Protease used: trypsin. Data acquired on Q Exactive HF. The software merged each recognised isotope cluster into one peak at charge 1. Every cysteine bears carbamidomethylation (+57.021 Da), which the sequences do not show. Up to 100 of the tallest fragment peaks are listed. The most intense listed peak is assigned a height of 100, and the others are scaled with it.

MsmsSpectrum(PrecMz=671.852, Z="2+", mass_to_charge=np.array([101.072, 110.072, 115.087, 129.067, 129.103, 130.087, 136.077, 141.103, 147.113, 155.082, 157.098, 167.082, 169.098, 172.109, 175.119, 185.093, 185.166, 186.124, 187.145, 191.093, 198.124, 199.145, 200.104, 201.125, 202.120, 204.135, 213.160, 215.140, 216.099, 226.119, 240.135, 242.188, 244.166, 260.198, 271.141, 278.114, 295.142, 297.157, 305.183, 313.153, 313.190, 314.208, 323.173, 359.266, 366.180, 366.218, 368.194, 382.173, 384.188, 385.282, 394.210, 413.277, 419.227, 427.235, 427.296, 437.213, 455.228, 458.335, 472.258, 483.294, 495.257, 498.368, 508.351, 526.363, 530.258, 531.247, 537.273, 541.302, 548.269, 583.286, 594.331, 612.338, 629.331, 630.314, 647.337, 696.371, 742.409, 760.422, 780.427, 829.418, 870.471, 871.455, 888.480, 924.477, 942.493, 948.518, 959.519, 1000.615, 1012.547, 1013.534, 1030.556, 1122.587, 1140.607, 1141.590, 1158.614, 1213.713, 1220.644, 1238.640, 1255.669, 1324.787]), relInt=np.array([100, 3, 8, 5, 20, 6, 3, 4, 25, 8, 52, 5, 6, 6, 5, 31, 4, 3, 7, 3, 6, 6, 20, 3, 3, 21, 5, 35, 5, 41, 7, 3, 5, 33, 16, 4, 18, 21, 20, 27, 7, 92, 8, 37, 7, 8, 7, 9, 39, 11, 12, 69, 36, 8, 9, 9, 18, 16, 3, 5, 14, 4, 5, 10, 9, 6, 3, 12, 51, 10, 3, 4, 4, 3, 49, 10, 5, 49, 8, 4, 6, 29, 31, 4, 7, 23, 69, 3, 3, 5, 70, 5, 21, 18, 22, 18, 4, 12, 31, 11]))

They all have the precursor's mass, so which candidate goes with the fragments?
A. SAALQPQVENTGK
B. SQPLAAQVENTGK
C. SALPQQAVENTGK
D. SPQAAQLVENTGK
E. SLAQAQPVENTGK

D, that is, SPQAAQLVENTGK. The counts of b and y ions that match are 9 for A, 12 for B, 9 for C, 19 for D and 10 for E.

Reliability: 99%
Fragment annotation:
- Q immonium, 101.072
- y1-H2O, 129.103
- y1-NH3, 130.087
- y1, 147.113
- a2, 157.098
- b2-H2O, 167.082
- internal QA-CO, 172.109
- b2, 185.093
- internal LV-CO, 185.166
- y2-H2O, 186.124
- internal PQ-CO, 198.124
- internal QA, 200.104
- y2, 204.135
- internal LV, 213.160
- internal NT, 216.099
- internal PQ, 226.119
- internal QAA, 271.141
- b3-H2O, 295.142
- internal PQA, 297.157
- y3, 305.183
- b3, 313.153
- internal AQL, 313.190
- b4-H2O, 366.180
- internal PQAA, 368.194
- b4, 384.188
- y4, 419.227
- a5, 427.235
- b5-H2O, 437.213
- b5, 455.228
- y5-H2O, 530.258
- y5-NH3, 531.247
- y5, 548.269
- b6, 583.286
- y6-H2O, 629.331
- y6-NH3, 630.314
- y6, 647.337
- b7, 696.371
- y7-H2O, 742.409
- y7, 760.422
- y8-H2O, 870.471
- y8-NH3, 871.455
- y8, 888.480
- b9, 924.477
- y9-NH3, 942.493
- y9, 959.519
- y10-H2O, 1012.547
- y10-NH3, 1013.534
- y10, 1030.556
- y11-H2O, 1140.607
- y11-NH3, 1141.590
- y11, 1158.614
- y12-NH3, 1238.640
- y12, 1255.669